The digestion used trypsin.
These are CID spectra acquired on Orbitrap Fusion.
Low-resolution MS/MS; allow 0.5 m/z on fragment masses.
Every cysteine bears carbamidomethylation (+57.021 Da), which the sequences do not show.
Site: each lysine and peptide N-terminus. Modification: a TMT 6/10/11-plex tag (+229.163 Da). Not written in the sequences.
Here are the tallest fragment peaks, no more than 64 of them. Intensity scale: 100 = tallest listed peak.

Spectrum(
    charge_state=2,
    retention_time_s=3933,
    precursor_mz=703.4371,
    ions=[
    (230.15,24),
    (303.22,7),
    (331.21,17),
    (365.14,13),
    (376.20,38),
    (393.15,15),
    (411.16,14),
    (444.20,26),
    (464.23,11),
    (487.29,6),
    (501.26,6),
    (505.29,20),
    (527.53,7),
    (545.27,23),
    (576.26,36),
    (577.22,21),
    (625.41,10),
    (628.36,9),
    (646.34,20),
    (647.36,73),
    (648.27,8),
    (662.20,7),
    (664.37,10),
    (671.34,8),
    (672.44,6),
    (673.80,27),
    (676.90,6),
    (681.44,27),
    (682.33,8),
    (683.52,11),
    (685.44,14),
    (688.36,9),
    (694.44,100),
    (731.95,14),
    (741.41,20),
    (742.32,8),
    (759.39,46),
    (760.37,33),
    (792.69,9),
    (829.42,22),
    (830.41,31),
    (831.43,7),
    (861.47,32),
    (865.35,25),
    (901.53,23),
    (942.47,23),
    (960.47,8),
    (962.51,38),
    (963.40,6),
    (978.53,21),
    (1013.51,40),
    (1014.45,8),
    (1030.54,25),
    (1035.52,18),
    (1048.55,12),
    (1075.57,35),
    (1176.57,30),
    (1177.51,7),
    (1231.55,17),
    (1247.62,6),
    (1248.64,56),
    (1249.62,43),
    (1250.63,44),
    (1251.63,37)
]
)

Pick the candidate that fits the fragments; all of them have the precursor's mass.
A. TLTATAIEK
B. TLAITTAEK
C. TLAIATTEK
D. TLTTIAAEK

D: TLTTIAAEK.

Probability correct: 99%
Interpreted peaks:
694.44  precursor-H2O(2+)
647.36  y4
759.39  b5
376.20  y1
962.51  y7
576.26  y3
1075.57  y8
760.37  y5
861.47  y6
830.41  b6
444.20  b2
1030.54  b8
545.27  b3
901.53  b7
646.34  b4
505.29  y2
741.41  b5-H2O
331.21  b1
628.36  b4-H2O
742.32  b5-H2O+i
648.27  y4+i
303.22  a1
831.43  b6+i
963.40  y7+i
487.29  y2-H2O